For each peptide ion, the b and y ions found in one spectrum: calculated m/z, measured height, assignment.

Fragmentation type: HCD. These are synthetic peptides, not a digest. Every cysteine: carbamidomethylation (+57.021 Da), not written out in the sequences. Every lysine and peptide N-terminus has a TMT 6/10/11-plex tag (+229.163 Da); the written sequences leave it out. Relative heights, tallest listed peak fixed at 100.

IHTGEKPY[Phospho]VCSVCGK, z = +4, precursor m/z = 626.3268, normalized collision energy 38
217.152[2%] (y2²⁺),
240.660[2%] (b2²⁺),
297.168[15%] (y3²⁺),
319.695[2%] (b4²⁺),
343.254[9%] (b1),
375.566[9%] (b6³⁺),
376.276[30%] (y1),
384.216[5%] (b5²⁺),
407.917[3%] (b7³⁺),
433.297[51%] (y2),
480.313[10%] (b2),
488.927[26%] (b8³⁺),
521.949[20%] (b9³⁺),
562.845[78%] (b6²⁺),
575.293[6%] (b10³⁺),
593.328[100%] (y3),
611.371[3%] (b7²⁺),
689.809[2%] (y9²⁺),
692.396[12%] (y4),
732.886[11%] (b8²⁺),
767.425[5%] (b5),
779.428[6%] (y5),
782.420[21%] (b9²⁺),
862.436[4%] (b10²⁺),
905.952[3%] (b11²⁺),
939.459[3%] (y6)

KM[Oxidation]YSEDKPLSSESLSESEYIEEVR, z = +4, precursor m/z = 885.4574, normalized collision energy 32
175.119[36%] (y1),
274.187[59%] (y2),
294.218[9%] (b1²⁺),
367.735[5%] (b2²⁺),
403.230[23%] (y3),
404.714[2%] (y6²⁺),
449.267[8%] (b3²⁺),
492.783[5%] (b4²⁺),
512.751[2%] (y8²⁺),
529.300[14%] (b7³⁺),
532.273[52%] (y4),
557.304[5%] (b5²⁺),
561.651[2%] (b8³⁺),
587.428[5%] (b1),
599.346[18%] (b9³⁺),
614.818[40%] (b6²⁺),
628.357[20%] (b10³⁺),
645.357[50%] (y5),
657.367[10%] (b11³⁺),
700.381[60%] (b12³⁺),
729.392[100%] (b13³⁺),
767.087[66%] (b14³⁺),
793.447[15%] (b7²⁺),
796.097[48%] (b15³⁺),
808.420[84%] (y6),
809.409[26%] (y19³⁺),
839.112[46%] (b16³⁺),
868.122[25%] (b17³⁺),
881.434[61%] (y21³⁺),
898.515[8%] (b9²⁺),
911.137[44%] (b18³⁺),
937.463[43%] (y7),
942.031[6%] (b10²⁺),
965.491[17%] (b19³⁺),
1003.186[4%] (b20³⁺),
1024.495[95%] (y8),
1046.200[8%] (b21³⁺),
1050.068[16%] (b12²⁺),
1089.214[6%] (b22³⁺),
1093.585[24%] (b13²⁺),
1122.237[9%] (b23³⁺),
1150.127[9%] (b14²⁺),
1153.537[46%] (y9),
1156.097[36%] (y18²⁺),
1193.643[7%] (b15²⁺),
1213.610[8%] (y19²⁺),
1228.628[7%] (b6),
1240.569[100%] (y10),
1258.164[7%] (b16²⁺),
1278.132[7%] (y20²⁺),
1301.680[4%] (b17²⁺),
1321.648[9%] (y21²⁺),
1353.653[16%] (y11),
1366.201[10%] (b18²⁺),
1403.179[5%] (y22²⁺),
1440.685[22%] (y12),
1447.733[5%] (b19²⁺),
1569.728[5%] (y13),
1656.760[4%] (y14),
1743.792[6%] (y15)

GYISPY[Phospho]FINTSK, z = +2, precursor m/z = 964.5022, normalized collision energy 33
287.192[14%] (b1),
376.276[27%] (y1),
450.255[60%] (b2),
463.308[20%] (y2),
563.339[80%] (b3),
564.355[28%] (y3),
639.820[5%] (y8²⁺),
650.371[100%] (b4),
678.398[26%] (y4),
683.336[2%] (y9²⁺),
791.482[9%] (y5),
938.551[7%] (y6),
990.453[4%] (b6),
1137.522[6%] (b7),
1250.606[5%] (b8),
1278.633[47%] (y8),
1364.649[5%] (b9),
1365.665[33%] (y9),
1478.749[6%] (y10),
1641.813[2%] (y11)

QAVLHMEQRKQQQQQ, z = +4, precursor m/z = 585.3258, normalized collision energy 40
147.076[12%] (y1),
275.135[2%] (y2),
358.229[37%] (b1),
389.742[14%] (b5²⁺),
429.266[95%] (b2),
455.263[3%] (b6²⁺),
519.784[3%] (b7²⁺),
528.334[100%] (b3),
560.664[2%] (b10³⁺),
566.628[4%] (y11³⁺),
586.839[4%] (y7²⁺),
603.350[2%] (b11³⁺),
641.418[64%] (b4),
646.037[4%] (b12³⁺),
650.868[10%] (y8²⁺),
661.864[1%] (b9²⁺),
688.723[6%] (b13³⁺),
715.389[14%] (y9²⁺),
731.409[2%] (b14³⁺),
778.477[3%] (b5),
780.909[36%] (y10²⁺),
849.439[13%] (y11²⁺),
905.981[3%] (y12²⁺),
955.515[1%] (y13²⁺),
1016.569[1%] (y6)

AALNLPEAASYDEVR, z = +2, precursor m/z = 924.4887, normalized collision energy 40
175.119[48%] (y1),
274.187[49%] (y2),
301.207[65%] (b1),
372.244[81%] (b2),
403.230[45%] (y3),
485.328[50%] (b3),
518.257[6%] (y4),
599.371[100%] (b4),
681.320[4%] (y5),
712.456[37%] (b5),
768.352[5%] (y6),
839.389[5%] (y7),
910.427[17%] (y8),
938.551[6%] (b7),
1009.588[3%] (b8),
1039.469[3%] (y9),
1080.625[2%] (b9),
1136.522[28%] (y10),
1249.606[7%] (y11),
1363.649[6%] (y12),
1476.733[3%] (y13),
1547.770[3%] (y14),
1673.858[2%] (b14)

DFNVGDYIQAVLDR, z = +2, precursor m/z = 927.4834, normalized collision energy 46
175.119[97%] (y1),
290.146[9%] (y2),
345.197[100%] (b1),
403.230[7%] (y3),
492.266[28%] (b2),
502.298[5%] (y4),
573.336[7%] (y5),
606.308[56%] (b3),
701.394[3%] (y6),
705.377[11%] (b4),
762.398[7%] (b5),
814.478[3%] (y7),
877.425[67%] (b6),
977.541[13%] (y8),
1040.489[16%] (b7),
1149.590[2%] (y10),
1153.573[3%] (b8),
1509.770[1%] (y13)

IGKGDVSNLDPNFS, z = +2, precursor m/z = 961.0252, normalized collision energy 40
253.118[11%] (y2),
343.254[33%] (b1),
367.161[5%] (y3),
400.276[10%] (b2),
464.214[16%] (y4),
558.345[27%] (b7²⁺),
615.366[87%] (b8²⁺),
671.908[17%] (b9²⁺),
729.422[100%] (b10²⁺),
757.534[10%] (b3),
777.948[2%] (b11²⁺),
814.555[5%] (b4),
834.970[3%] (b12²⁺),
929.582[41%] (b5),
1028.651[6%] (b6),
1229.725[17%] (b8),
1342.809[2%] (b9),
1457.836[10%] (b10)

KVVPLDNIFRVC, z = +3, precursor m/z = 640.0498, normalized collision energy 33
179.048[3%] (y1),
278.117[3%] (y2),
294.218[6%] (b1²⁺),
343.752[33%] (b2²⁺),
393.286[100%] (b3²⁺),
434.218[2%] (y3),
441.812[2%] (b4²⁺),
498.355[7%] (b5²⁺),
555.868[26%] (b6²⁺),
567.292[5%] (y9²⁺),
581.286[4%] (y4),
612.889[11%] (b7²⁺),
669.431[6%] (b8²⁺),
686.497[5%] (b2),
694.370[2%] (y5),
742.966[2%] (b9²⁺),
785.565[7%] (b3),
808.413[16%] (y6),
923.440[8%] (y7),
1036.524[4%] (y8),
1133.577[40%] (y9),
1232.646[4%] (y10),
1331.714[2%] (y11)

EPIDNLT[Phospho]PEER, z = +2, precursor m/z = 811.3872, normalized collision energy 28
175.119[12%] (y1),
304.162[23%] (y2),
356.139[1%] (y5²⁺),
359.213[51%] (b1),
456.266[2%] (b2),
530.257[100%] (y4),
569.350[4%] (b3),
684.377[37%] (b4),
798.419[6%] (b5),
911.504[7%] (b6),
938.398[7%] (y7),
1263.562[6%] (y10),
1318.613[2%] (b9)

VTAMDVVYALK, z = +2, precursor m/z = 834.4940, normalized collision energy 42
329.239[67%] (b1),
376.276[64%] (y1),
430.286[44%] (b2),
489.360[31%] (y2),
501.323[36%] (b3),
560.397[28%] (y3),
632.364[13%] (b4),
723.460[24%] (y4),
747.391[100%] (b5),
822.529[10%] (y5),
846.459[34%] (b6),
921.597[6%] (y6),
945.528[22%] (b7),
1036.624[4%] (y7),
1108.591[9%] (b8),
1167.665[2%] (y8),
1179.628[6%] (b9),
1238.702[1%] (y9),
1339.749[2%] (y10)

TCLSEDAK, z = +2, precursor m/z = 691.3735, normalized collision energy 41
331.218[10%] (b1),
376.276[17%] (y1),
447.313[57%] (y2),
491.249[21%] (b2),
562.340[10%] (y3),
604.333[11%] (b3),
691.365[100%] (b4),
778.414[16%] (y5),
820.407[4%] (b5),
891.498[5%] (y6),
935.434[40%] (b6),
1006.471[9%] (b7),
1051.529[10%] (y7)